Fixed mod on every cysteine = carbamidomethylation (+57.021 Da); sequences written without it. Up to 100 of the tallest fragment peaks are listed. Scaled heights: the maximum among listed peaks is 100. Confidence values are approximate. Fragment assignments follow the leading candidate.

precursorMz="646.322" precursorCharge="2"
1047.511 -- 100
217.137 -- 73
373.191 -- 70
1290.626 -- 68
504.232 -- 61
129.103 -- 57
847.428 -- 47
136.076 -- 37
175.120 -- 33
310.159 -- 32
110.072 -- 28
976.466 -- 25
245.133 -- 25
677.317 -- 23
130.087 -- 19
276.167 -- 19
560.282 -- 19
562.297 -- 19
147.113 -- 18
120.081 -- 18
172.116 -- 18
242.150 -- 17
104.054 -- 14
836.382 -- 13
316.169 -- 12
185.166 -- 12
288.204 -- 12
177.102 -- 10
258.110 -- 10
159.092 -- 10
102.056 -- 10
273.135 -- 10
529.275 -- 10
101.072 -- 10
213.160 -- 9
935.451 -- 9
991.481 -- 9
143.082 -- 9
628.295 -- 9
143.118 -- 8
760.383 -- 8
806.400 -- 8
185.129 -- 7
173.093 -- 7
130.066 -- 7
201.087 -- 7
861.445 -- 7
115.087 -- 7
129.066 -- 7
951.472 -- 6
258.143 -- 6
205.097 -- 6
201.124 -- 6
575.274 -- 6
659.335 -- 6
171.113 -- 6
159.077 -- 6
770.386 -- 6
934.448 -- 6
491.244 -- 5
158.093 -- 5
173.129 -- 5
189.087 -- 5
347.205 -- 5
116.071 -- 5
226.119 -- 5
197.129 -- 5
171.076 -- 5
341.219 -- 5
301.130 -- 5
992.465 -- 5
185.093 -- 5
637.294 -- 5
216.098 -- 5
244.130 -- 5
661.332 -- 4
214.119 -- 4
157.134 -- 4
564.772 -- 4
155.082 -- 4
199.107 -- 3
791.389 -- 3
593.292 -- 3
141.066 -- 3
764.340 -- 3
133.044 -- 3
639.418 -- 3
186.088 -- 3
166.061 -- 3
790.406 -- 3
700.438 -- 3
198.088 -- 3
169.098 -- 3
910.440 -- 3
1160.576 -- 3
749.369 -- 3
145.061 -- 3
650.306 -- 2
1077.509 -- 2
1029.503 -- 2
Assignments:
- 175.120: y1+
- 276.167: y2+
- 347.205: y3+
- 562.297: y5+
- 677.317: y6+
- 790.406: y7+
- 847.428: y8+
- 976.466: y9+
- 1047.511: y10+
- 245.133: b2+
- 316.169: b3+
- 158.093: y1-NH3+
- 1029.503: y10-H2O+
- 217.137: a2+
- 258.110: int(AEG)
- 101.072: imm(Q)
- 102.056: imm(E)
- 104.054: imm(M)
Candidates, best first:
#1 MIAEGLDQSATR | 0.99
Modified residues: none; Chemical formula: C52H90N16O20S; Theoretical neutral mass: 1290.6238 Da; Intensity explained: 34%; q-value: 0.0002; Organism: Trypanosoma brucei; Measured neutral mass: 1290.629 Da; Order not shown by the fragments: M1-I2, Q8-S9

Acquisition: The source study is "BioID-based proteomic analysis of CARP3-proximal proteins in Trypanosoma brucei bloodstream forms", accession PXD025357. The origin of the sample is Trypanosoma brucei. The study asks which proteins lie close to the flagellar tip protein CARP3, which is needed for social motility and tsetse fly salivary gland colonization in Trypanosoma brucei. Sample details: material: cells; time: bloodstream form. Digestion protease: trypsin. Instrument = Q Exactive. The peak lists were processed by MaxQuant, which moves fragments of known charge to their 1+ m/z.